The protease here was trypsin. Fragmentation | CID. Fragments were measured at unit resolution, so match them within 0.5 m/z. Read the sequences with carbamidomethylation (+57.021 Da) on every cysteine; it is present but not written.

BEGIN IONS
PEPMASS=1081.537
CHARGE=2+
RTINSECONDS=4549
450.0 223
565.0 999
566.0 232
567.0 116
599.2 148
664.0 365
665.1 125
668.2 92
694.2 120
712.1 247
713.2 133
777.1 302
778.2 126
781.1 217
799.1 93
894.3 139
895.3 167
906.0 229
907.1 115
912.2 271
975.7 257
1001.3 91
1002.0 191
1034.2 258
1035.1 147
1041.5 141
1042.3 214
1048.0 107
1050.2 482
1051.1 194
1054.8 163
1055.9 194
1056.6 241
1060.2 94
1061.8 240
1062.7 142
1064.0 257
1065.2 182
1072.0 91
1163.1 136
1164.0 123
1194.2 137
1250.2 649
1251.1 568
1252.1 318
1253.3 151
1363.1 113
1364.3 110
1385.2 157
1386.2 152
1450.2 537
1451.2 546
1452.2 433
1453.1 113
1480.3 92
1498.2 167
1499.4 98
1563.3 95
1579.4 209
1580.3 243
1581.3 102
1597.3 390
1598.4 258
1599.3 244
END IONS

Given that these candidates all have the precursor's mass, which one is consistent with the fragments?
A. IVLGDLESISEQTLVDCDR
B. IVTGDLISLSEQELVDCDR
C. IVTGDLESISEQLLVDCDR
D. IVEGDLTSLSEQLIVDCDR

B: IVTGDLISLSEQELVDCDR.

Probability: 99%
Fragment annotation:
  450.0 y3
  565.0 y4
  664.0 y5
  777.1 y6
  906.0 y7
  1034.2 y8
  1163.1 y9
  1250.2 y10
  1450.2 y12
  1563.3 y13
  599.2 b6
  712.1 b7
  799.1 b8
  912.2 b9
  694.2 b7-18
  781.1 b8-18
  894.3 b9-18
  566.0 y4 isotope
  665.1 y5 isotope
  713.2 b7 isotope
  778.2 y6 isotope
  907.1 y7 isotope
  1035.1 y8 isotope
  1164.0 y9 isotope
  1251.1 y10 isotope